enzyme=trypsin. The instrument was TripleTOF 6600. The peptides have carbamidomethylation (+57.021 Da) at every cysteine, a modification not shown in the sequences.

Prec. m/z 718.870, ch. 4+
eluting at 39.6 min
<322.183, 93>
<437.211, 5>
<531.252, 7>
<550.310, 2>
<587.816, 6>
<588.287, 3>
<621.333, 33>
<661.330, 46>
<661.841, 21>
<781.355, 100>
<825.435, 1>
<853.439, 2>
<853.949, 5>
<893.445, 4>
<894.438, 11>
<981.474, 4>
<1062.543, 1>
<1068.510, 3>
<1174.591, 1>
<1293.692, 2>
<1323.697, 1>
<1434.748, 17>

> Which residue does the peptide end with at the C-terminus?
Arginine, written R.

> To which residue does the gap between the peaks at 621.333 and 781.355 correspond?
For a gap of 160.022, the match is cysteine (C) with carbamidomethylation, with residue mass 160.031.

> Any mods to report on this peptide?
No, none to report.

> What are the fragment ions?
{"y2 +FR": 322.18, "y3 +D": 437.21, "y4 +L": 550.31, "y5 +A": 621.33, "y6 +C": 781.36, "y7 +I": 894.44, "y8 +S": 981.47, "y9 +S": 1068.51, "b7": 893.45, "b9(2+) +PA": 531.25, "b10 +L": 1174.59, "b10(2+)": 587.82, "b11(2+) +F": 661.33, "b12 +L": 1434.75, "b15(2+) +VDG": 853.44, "b11(2+)+i": 661.84}

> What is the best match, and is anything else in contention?
LLDHYNHPALFLVDGVSSICALDFR
Reliability: very strong, 99%
Next best: none

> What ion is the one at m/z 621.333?
The signal at m/z 621.333 corresponds to y5, namely the last 5 residues (ALDFR), charge 1+.

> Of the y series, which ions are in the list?
y2, y3, y4, y5, y6, y7, y8 and y9.

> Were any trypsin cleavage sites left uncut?
No site was missed.

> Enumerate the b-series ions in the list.
b7, b9, b10, b11, b12 and b15.